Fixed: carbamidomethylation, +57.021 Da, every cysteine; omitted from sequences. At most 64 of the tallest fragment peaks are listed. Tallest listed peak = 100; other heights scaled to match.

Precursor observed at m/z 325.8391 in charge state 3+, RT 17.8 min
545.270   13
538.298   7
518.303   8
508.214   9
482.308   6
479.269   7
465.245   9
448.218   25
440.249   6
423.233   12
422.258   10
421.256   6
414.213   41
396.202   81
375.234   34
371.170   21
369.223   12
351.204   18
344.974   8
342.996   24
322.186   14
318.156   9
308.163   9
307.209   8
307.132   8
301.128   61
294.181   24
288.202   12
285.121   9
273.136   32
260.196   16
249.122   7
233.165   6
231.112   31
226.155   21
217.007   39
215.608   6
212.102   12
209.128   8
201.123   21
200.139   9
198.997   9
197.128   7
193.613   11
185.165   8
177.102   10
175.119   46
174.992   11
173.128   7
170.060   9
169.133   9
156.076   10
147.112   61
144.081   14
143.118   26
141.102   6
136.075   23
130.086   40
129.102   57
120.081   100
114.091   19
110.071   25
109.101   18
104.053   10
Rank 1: HYLPNGFK, probability 0.99
Mods: none | Elemental formula: C47H66N12O11 | Mass error: -2.0 ppm
Fragment assignments: H immonium 110.071, F immonium 120.081, y1-H2O 129.102, y1-NH3 130.086, Y immonium 136.075, y1 147.112, internal PN 212.102, a2 273.136, y2 294.181, b2 301.128, y3 351.204, b3-H2O 396.202, b3 414.213, y4-NH3 448.218, y4 465.245, y5-NH3 545.270

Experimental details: The sample analysed here came from Arabidopsis thaliana. Proteins were cut into peptides with trypsin. Acquisition details: instrument LTQ, fragmentation HCD.